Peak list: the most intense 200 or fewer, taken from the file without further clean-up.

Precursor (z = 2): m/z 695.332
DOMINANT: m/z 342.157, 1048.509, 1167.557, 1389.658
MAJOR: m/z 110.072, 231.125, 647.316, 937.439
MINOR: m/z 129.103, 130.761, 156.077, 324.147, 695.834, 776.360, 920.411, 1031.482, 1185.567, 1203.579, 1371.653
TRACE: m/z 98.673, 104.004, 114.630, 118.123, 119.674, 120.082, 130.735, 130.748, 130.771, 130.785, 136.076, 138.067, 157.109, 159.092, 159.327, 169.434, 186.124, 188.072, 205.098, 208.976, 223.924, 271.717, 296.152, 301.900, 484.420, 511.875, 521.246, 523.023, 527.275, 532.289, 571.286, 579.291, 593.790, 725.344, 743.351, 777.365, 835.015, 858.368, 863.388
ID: RVFEDESGKHW [very strong]
Calculated monoisotopic mass: 1388.6473 Da
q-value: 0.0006
Source protein: D-aminoacyl-tRNA deacylase 1 (DTD1, Q8TEA8)
Protein positions: 53-63
Annotation:
110.072 → imm(H)
120.082 → imm(F)
159.092 → imm(W)
186.124 → internal GK
205.098 → y1
324.147 → y2-H2O
342.157 → y2
527.275 → y4
532.289 → b4
647.316 → b5
725.344 → y6-H2O
743.351 → y6
776.360 → b6
777.365 → b6 iso1
858.368 → y7
863.388 → b7
920.411 → b8
1031.482 → b9-NH3
1048.509 → b9
1167.557 → b10-H2O
1185.567 → b10
1389.658 → parent

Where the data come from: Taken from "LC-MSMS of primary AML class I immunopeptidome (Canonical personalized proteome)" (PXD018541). This sample is of Homo sapiens origin. Conditions of this sample: material: leukemic blasts; clinical group: acute myeloid leukemia; extract: MHC class I peptides. The peptides were not produced by a protease digestion step. Data acquired on Q Exactive HF.